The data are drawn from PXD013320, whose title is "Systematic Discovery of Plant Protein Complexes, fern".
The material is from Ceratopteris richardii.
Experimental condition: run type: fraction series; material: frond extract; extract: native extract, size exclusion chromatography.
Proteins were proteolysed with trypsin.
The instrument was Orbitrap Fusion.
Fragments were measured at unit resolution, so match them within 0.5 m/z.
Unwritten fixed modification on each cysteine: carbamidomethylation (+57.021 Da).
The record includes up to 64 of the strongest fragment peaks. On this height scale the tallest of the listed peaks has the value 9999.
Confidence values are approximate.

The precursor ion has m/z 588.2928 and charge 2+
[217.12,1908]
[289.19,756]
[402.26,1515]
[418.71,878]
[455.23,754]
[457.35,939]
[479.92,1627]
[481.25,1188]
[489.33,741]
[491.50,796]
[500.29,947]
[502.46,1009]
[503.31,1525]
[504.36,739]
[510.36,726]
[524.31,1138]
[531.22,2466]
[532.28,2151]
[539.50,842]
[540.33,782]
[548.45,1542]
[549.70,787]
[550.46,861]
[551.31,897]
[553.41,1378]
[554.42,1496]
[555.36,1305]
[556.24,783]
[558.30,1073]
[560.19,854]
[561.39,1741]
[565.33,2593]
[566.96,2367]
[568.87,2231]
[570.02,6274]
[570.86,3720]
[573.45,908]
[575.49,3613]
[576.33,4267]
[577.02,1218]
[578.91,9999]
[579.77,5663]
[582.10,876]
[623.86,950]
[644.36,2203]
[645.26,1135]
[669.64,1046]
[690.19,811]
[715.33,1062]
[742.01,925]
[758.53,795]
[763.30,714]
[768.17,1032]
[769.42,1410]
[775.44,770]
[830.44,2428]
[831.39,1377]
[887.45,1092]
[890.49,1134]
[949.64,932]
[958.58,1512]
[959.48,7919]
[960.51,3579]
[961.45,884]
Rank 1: SEEDALEIAAK
How sure: 0.99
Modifications: none | Molecular formula: C49H82N12O21 | Error: -0.6 ppm | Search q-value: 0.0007 | Protein match: Carbamoyl phosphate synthase arginine-specific large chain, chloroplastic (KP509_04G106800, A0A8T2V0C5) | Protein's organism: Ceratopteris richardii | Measured neutral mass: 1174.571 Da | Order taken from the database: S1-E2, A9-K11
Peak annotations: 217.12 b2, 289.19 y3, 402.26 y4, 531.22 y5, 578.91 p-18^2, 644.36 y6, 715.33 y7, 830.44 y8, 831.39 y8 13C, 887.45 b8, 959.48 y9, 960.51 y9 13C